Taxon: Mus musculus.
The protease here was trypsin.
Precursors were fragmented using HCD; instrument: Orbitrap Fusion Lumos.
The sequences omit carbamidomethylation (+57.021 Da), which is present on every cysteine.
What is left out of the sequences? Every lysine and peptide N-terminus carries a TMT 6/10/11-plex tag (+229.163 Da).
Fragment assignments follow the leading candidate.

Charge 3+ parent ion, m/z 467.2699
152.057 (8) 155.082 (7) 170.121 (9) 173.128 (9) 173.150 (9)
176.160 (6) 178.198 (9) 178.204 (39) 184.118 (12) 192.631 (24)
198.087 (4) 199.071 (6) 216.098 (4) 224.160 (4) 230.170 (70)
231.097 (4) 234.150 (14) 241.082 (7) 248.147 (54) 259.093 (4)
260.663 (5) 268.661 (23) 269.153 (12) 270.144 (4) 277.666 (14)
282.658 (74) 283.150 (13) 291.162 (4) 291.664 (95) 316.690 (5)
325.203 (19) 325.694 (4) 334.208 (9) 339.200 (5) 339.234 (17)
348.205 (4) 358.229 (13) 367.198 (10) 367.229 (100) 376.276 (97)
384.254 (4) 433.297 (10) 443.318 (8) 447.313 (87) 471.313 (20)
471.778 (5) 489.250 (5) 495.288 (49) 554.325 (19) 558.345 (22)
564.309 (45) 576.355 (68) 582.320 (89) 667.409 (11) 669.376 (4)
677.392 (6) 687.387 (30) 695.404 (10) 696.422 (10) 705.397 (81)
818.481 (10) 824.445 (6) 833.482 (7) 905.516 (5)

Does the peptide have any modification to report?
None to report.

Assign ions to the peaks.
  376.276 y1
  447.313 y2
  224.160 y2^2+
  576.355 y3
  705.397 y4
  818.481 y5
  905.516 y6
  367.229 b1
  184.118 b1^2+
  495.288 b2
  248.147 b2^2+
  582.320 b3
  291.664 b3^2+
  695.404 b4
  348.205 b4^2+
  824.445 b5
  558.345 y3-H2O
  687.387 y4-H2O
  564.309 b3-H2O
  282.658 b3-H2O^2+
  283.150 b3-NH3^2+
  677.392 b4-H2O
  339.200 b4-H2O^2+
  339.234 a1
  554.325 a3
  667.409 a4
  198.087 int QS-H2O
  216.098 int QS
  231.097 int EE-CO
  241.082 int EE-H2O
  259.093 int EE
  230.170 whole tag

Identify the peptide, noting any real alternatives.
HQSIEEAK - 99%

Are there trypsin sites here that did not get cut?
No site was missed.